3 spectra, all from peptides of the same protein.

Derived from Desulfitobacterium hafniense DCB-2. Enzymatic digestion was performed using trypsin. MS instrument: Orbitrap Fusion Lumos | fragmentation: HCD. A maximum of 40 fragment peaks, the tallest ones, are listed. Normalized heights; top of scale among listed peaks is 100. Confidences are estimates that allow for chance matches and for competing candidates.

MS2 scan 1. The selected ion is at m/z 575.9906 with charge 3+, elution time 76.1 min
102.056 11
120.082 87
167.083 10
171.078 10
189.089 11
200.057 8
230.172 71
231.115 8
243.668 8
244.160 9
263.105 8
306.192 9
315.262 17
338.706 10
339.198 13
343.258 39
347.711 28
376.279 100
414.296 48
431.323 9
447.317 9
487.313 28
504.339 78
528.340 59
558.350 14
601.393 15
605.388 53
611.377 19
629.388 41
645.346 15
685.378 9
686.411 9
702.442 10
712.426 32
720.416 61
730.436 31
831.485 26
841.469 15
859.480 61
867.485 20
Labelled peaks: imm. E 102.056, imm. F 120.082, whole tag 230.172, y2-17(2+) 244.160, int. FN[Deamidated] 263.105, a1 315.262, b1 343.258, y1 376.279, b2 414.296, y2-17 487.313, y2 504.339, b3 528.340, a4 601.393, y3 605.388, b4-18 611.377, b4 629.388, a5 702.442, b5-18 712.426, y4 720.416, b5 730.436, a6 831.485, b6-18 841.469, b6 859.480, y5 867.485
Candidate sequences:
* [TMT6plex]-IANTTEFN[Deamidated]TQK[TMT6plex] [firm, 99%]

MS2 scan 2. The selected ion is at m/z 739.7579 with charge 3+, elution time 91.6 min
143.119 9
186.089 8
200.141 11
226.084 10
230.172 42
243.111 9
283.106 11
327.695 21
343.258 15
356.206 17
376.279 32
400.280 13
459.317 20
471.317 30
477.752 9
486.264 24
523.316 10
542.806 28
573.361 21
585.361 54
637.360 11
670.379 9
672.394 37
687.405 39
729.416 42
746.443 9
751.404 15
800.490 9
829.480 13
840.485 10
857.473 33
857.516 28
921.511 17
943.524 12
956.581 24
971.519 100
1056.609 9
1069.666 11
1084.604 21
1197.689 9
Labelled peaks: int. AN 186.089, whole tag 230.172, int. QN 243.111, b1 343.258, y1 376.279, b2 400.280, y2-64 459.317, b3 471.317, y2 523.316, y3-64 573.361, b4 585.361, y3 637.360, b5 672.394, y4-64 687.405, b6 729.416, y4 751.404, y5-64 800.490, a7 829.480, b7 857.473, y6-64 857.516, y6 921.511, a8 943.524, y7-64 956.581, b8 971.519, a9 1056.609, y8-64 1069.666, b9 1084.604, b10 1197.689
Candidate sequences:
* [TMT6plex]-IGANSGQNILVGINNM[Oxidation]K[TMT6plex] [firm, 99%]

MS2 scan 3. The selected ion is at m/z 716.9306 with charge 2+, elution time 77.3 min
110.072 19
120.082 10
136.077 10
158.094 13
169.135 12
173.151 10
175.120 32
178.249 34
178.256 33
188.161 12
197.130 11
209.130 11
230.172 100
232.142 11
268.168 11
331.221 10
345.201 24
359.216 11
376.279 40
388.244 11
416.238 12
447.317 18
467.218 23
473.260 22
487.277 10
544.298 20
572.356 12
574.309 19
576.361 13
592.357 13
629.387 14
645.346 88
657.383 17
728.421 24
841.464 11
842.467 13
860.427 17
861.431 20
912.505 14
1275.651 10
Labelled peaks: whole tag 230.172, b1 345.201, y1 376.279, a2 388.244, b2 416.238, b3 487.277, b4 544.298, y3 592.357, a5 629.387, b5 657.383, b6 728.421
Candidate sequences:
* [TMT6plex]-DAAGLAISEK[TMT6plex] [firm, 99%]

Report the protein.
Flagellin (Dhaf_4189, B8FTV4).

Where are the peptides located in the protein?
DAAGLAISEK (42-51), IANTTEFNTQK (124-134), IGANSGQNILVGINNMK (257-273).

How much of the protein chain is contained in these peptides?
38/385 residues (10%).